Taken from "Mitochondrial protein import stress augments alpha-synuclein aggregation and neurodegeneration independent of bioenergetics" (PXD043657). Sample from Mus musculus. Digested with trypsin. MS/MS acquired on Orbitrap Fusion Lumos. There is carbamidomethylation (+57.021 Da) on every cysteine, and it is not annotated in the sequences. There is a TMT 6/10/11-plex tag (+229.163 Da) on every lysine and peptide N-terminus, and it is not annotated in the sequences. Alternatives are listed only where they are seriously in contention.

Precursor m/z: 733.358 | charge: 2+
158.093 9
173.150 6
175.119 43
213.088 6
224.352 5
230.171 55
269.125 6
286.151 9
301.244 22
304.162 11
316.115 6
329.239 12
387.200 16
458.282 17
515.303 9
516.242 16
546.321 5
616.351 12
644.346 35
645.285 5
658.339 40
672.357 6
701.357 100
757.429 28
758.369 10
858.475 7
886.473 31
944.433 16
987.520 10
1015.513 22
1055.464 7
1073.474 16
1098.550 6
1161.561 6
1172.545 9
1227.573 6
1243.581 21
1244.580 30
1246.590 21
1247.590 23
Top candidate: VEGELEEM(ox)ER, probability 0.99
PTMs: oxidation on M8; Share of listed intensity explained: 73%; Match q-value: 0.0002; Species: Mus musculus; Residues whose order the peaks leave open: none
Ion assignments:
158.093: y1-NH3
175.119: y1
230.171: intact tag
286.151: y2-H2O
301.244: a1
304.162: y2
316.115: EGE internal
329.239: b1
387.200: y3-CH4SO
458.282: b2
515.303: b3
516.242: y4-CH4SO
616.351: a4
644.346: b4
645.285: y5-CH4SO
701.357: p-CH4SO(2+)
757.429: b5
758.369: y6-CH4SO
858.475: a6
886.473: b6
944.433: y8-CH4SO
987.520: a7
1015.513: b7
1073.474: y9-CH4SO
1098.550: b8-CH4SO